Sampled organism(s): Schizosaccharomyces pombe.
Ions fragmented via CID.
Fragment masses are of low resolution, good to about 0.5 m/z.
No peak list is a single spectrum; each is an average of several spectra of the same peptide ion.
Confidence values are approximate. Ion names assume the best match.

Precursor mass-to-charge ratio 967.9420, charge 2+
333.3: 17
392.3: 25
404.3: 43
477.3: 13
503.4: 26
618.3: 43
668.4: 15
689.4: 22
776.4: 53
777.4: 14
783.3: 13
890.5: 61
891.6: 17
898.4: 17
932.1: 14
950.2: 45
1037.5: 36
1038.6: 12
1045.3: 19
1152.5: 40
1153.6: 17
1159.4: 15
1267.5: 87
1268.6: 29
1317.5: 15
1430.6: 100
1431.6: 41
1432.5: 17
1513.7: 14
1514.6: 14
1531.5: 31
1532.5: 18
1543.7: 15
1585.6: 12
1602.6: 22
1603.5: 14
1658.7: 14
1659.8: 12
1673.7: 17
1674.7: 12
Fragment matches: y3 (333.3) | b3 (392.3) | y4 (404.3) | a4 (477.3) | y5 (503.4) | y6 (618.3) | b5 (668.4) | y7 (689.4) | y8 (776.4) | y8+i (777.4) | b6 (783.3) | y9 (890.5) | y9+i (891.6) | b7 (898.4) | y10 (1037.5) | y10+i (1038.6) | b8 (1045.3) | y11 (1152.5) | y11+i (1153.6) | b9 (1159.4) | y12 (1267.5) | y12+i (1268.6) | b11 (1317.5) | y13 (1430.6) | y13+i (1431.6) | b13-H2O (1513.7) | b13 (1531.5) | b13+i (1532.5) | y14 (1543.7) | b14-NH3 (1585.6) | b14 (1602.6) | b14+i (1603.5) | y15 (1658.7) | y15+i (1659.8) | b15 (1673.7) | b15+i (1674.7)
Candidate sequences: {"YIDIYDDFNSADVAASR": 0.99}
Explained intensity: 91%
Backbone bonds with an ion: 14 of 16
Protein: Probable importin c550.11 (SPCC550.11, O59809)
Protein positions: 380-396